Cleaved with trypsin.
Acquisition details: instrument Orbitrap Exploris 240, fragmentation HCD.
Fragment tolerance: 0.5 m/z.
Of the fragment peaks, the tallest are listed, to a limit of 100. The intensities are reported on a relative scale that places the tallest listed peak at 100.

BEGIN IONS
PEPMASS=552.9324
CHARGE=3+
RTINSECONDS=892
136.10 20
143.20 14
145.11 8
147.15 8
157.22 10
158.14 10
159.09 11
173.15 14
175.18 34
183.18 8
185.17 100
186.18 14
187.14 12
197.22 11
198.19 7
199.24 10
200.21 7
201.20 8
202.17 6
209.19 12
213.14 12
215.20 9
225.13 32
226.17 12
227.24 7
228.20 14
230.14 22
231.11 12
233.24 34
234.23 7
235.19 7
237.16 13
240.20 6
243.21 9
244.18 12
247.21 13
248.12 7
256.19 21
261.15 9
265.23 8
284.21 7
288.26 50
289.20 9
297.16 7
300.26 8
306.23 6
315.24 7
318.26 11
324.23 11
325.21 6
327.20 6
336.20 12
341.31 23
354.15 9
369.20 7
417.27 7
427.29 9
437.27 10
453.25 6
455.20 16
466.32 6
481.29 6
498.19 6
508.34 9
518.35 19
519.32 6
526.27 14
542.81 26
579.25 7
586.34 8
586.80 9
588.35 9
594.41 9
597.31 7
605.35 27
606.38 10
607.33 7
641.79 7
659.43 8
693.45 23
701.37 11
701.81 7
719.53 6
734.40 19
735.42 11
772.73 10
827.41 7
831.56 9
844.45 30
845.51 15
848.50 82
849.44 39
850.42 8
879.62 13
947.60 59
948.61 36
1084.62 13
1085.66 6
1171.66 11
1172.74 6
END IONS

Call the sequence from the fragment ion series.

The precursor at m/z 552.9324, charge 3+, has a neutral mass of 1655.775 Da.

y series, C-terminal residue first, counted from water plus a proton (19.018):
y1 175.18: +156.16 = R
y2 288.26: +113.08 = L/I
y3 417.27: +129.01 = E
y4 518.35: +101.08 = T
y5 605.35: +87.00 = S
y6 734.40: +129.05 = E
y7 848.50: +114.10 = N
y8 947.60: +99.10 = V
y9 1084.62: +137.02 = H
y10 1171.66: +87.04 = S
From the end of the y ladder to the whole peptide (MH+): 485.12 = a stretch of undetermined residues

b ladder from the N-terminus, baseline proton = 1.007:
b2 185.17: +184.16 = tentatively A + L/I, or P + S, order unknown
b3 256.19: +71.02 = A

From b 256.19, y 1171.66 and the neutral mass: 229.94 = tentatively D + D, or E + T, or M + V, order unknown

Sequence with mass gaps: <gap 184.16>A<gap 229.94>SHVNESTELR. I and L are not distinguished.

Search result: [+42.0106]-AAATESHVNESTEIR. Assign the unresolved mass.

[+42.0106]-AA accounts for the 184.16 gap (calc. 184.085).
TE accounts for the 229.94 gap (calc. 230.090).
Peptide mass: 1655.775 Da (calculated).

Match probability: 99%
Ion assignments: 157.22 is a2 or y1-H2O | 175.18 is y1 | 185.17 is b2 | 209.19 is y3++ | 228.20 is a3 | 256.19 is b3 | 288.26 is y2 | 417.27 is y3 | 453.25 is b9-H2O++ | 518.35 is y4 | 519.32 is y4 isotope | 542.81 is y9++ | 586.34 is y10++ | 588.35 is y5-NH3 | 605.35 is y5 | 606.38 is y5 isotope | 701.37 is y12++ | 734.40 is y6 | 735.42 is y6 isotope | 772.73 is y14++ | 848.50 is y7 | 849.44 is y7 isotope | 947.60 is y8 | 948.61 is y8 isotope | 1084.62 is y9 | 1085.66 is y9 isotope | 1171.66 is y10 | 1172.74 is y10 isotope